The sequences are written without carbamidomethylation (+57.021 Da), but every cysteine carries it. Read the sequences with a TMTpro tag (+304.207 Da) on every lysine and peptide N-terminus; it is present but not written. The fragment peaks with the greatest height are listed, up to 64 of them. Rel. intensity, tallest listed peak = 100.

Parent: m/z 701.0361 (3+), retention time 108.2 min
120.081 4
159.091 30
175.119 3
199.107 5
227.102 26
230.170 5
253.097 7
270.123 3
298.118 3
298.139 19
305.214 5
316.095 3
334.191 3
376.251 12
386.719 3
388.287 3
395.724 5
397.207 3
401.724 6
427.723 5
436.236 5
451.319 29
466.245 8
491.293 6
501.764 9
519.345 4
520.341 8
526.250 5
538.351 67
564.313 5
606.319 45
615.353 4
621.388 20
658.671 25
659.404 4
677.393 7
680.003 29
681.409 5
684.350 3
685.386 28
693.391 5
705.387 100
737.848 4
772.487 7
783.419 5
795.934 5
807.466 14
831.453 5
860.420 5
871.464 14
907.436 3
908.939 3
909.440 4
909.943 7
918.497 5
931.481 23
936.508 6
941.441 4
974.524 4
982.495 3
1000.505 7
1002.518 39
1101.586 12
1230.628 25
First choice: WDVPEAVEWM(ox)SK, 99%
PTMs: oxidation on M10; Calculated mass: 2100.0847 Da; Mass error: +0.8 ppm; Explained intensity: 72%; Bond coverage: 10 of 11; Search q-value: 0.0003; Source protein: Mitochondrial enolase superfamily member 1 (ENOSF1, Q7L5Y1); Location: 255-266; Organism: Homo sapiens; Order not shown by the fragments: P4-E5
Interpreted peaks:
| m/z | ion |
|---|---|
| 159.091 | imm(W) |
| 199.107 | int. PE-CO |
| 227.102 | int. PE |
| 298.139 | int. PEA |
| 305.214 | whole tag |
| 334.191 | y3-H2O++ |
| 397.207 | int. VPEA |
| 427.723 | y4-NH3++ |
| 436.236 | y4++ |
| 451.319 | y1 |
| 491.293 | b1 |
| 520.341 | y2-H2O |
| 526.250 | int. PEAVE |
| 538.351 | y2 |
| 606.319 | b2 |
| 621.388 | y3-CH4SO |
| 677.393 | a3 |
| 685.386 | y3 |
| 705.387 | b3 |
| 807.466 | y4-CH4SO |
| 871.464 | y4 |
| 931.481 | b5 |
| 936.508 | y5-CH4SO |
| 974.524 | a6 |
| 982.495 | y5-H2O |
| 1000.505 | y5 |
| 1002.518 | b6 |
| 1101.586 | b7 |
| 1230.628 | b8 |

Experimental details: The sample material stems from Homo sapiens. Recorded for this sample: strain: GSC456; material: glioblastoma stem cells; health: glioblastoma; fraction: 04. Digestion protease: trypsin. Mass spectrometer: Orbitrap Fusion Lumos. Fragmentation method: HCD.